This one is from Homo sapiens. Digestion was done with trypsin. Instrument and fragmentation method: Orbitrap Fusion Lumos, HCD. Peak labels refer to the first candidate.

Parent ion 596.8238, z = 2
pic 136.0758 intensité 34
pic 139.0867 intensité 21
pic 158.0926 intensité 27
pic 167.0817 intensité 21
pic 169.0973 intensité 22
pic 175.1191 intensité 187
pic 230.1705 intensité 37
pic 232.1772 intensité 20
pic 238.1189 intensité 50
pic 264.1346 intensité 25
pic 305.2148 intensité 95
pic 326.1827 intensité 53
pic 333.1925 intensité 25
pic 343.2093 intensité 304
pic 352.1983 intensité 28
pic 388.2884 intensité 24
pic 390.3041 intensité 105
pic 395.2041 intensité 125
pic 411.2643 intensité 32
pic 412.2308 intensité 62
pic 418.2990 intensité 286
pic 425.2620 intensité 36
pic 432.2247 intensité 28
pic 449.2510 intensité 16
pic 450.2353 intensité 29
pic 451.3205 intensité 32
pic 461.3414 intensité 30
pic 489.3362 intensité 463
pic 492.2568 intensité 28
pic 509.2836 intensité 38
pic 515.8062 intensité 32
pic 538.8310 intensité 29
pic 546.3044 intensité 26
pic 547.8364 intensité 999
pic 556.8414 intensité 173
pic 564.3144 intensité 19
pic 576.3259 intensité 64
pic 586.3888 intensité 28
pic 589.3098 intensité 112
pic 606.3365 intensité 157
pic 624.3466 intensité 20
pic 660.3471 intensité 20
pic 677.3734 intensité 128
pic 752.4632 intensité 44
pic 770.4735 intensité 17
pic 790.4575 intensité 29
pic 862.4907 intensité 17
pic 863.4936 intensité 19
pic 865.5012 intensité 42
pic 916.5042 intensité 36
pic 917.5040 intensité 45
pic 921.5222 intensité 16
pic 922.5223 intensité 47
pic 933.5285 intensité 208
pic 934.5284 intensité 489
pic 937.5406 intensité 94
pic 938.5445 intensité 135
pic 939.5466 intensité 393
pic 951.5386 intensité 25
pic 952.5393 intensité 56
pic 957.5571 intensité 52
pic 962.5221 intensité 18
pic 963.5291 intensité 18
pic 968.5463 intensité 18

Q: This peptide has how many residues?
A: Peptide length = 8 residues.

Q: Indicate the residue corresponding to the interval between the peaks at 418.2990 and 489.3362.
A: Gap 71.0372: alanine (A), residue mass 71.0371.

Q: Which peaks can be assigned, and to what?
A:
  158.0926 y1-NH3
  169.0973 internal AP
  175.1191 y1
  305.2148 tag ion
  326.1827 y3-NH3
  343.2093 y3
  390.3041 a1
  412.2308 y4-H3PO4
  418.2990 b1
  461.3414 a2
  489.3362 b2
  509.2836 y5-H3PO4
  547.8364 parent-H3PO4++
  586.3888 b3
  606.3365 y6-H3PO4
  677.3734 y7-H3PO4
  752.4632 b5-H3PO4

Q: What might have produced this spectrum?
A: (tmtpro)-LAPPS(ph)PAR
Confidence: 99%

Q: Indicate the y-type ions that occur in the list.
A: y1 and y3.

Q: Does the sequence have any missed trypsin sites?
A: No missed cleavages.